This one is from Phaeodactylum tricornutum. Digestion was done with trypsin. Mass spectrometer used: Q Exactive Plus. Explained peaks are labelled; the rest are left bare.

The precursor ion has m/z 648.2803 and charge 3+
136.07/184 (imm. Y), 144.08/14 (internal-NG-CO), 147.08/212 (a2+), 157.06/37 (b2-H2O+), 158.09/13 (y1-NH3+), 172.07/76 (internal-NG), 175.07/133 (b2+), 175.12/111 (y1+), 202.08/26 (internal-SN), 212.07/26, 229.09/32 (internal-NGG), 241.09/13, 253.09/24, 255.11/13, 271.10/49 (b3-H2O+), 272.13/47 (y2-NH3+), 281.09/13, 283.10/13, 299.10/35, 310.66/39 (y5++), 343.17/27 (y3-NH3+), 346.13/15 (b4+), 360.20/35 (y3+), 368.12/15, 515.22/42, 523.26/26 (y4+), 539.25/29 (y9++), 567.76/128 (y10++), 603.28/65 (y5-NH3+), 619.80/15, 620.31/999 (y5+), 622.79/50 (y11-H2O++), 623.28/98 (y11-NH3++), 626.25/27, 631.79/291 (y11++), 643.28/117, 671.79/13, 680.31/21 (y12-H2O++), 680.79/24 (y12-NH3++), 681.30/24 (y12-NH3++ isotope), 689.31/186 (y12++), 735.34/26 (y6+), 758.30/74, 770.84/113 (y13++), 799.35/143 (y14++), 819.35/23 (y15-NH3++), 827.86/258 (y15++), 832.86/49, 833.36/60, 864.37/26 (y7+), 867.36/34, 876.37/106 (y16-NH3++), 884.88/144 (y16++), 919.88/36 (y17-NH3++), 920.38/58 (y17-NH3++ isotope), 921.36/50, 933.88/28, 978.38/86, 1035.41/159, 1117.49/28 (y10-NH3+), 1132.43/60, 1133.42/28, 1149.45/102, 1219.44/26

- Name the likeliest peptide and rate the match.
  SSNGGYN[Deamidated]QGGREDPYANR
Match confidence: very high
Not ruled out: none